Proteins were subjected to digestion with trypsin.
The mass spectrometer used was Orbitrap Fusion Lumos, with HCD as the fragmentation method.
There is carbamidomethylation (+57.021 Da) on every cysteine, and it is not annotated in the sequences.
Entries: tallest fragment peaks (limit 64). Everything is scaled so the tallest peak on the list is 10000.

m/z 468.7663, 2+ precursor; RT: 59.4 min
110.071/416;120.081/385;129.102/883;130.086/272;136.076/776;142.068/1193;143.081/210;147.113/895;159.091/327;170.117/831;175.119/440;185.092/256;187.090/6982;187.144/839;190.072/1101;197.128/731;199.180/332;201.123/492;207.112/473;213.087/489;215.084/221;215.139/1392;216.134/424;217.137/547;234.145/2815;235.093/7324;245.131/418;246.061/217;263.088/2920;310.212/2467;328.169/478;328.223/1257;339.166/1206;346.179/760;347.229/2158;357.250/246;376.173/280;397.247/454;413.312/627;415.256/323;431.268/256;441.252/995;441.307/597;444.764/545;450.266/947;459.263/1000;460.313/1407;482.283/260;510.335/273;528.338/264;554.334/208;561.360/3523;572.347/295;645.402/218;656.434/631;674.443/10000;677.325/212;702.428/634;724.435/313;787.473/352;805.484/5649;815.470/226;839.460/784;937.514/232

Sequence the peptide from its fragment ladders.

A precursor at m/z 468.7663 with charge 2+ means a neutral mass of 935.518 Da.

Series: y; read from: C-terminus; start: water plus a proton (19.018):
y1 147.113: +128.095 = K
y2 234.145: +87.032 = S
y3 347.229: +113.084 = L/I
y4 460.313: +113.084 = L/I
y5 561.360: +101.047 = T
y6 674.443: +113.083 = L/I
y7 805.484: +131.041 = M
Delta (MH+ - last y): 131.04 = M

b series, N-terminal end first, starting from the mass of a proton (1.007):
b2 263.088: +262.081 = a gap that fits D + F, or D + M(+15.99), or M + M (order open)
b3 376.173: +113.085 = L/I

The peptide in the match is MMLTLISK, at 935.518 Da by calculation. The mass differences alone cannot distinguish L from I.

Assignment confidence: secure
Ion assignments: y(1)-H2O 129.102 | y(1)-NH3 130.086 | y(1) 147.113 | LT-CO internal 187.144 | LT-H2O internal 197.128 | IS internal 201.123 | LT internal 215.139 | y(2)-H2O 216.134 | ML-CO internal 217.137 | y(2) 234.145 | a(2) 235.093 | ML internal 245.131 | b(2) 263.088 | LTL-H2O internal 310.212 | MLT-H2O internal 328.169 | LTL internal 328.223 | MLT internal 346.179 | y(3) 347.229 | b(3) 376.173 | TLIS internal 415.256 | LTLI internal 441.307 | MLTL internal 459.263 | y(4) 460.313 | y(5) 561.360 | y(6)-H2O 656.434 | y(6) 674.443 | y(7)-H2O 787.473 | y(7) 805.484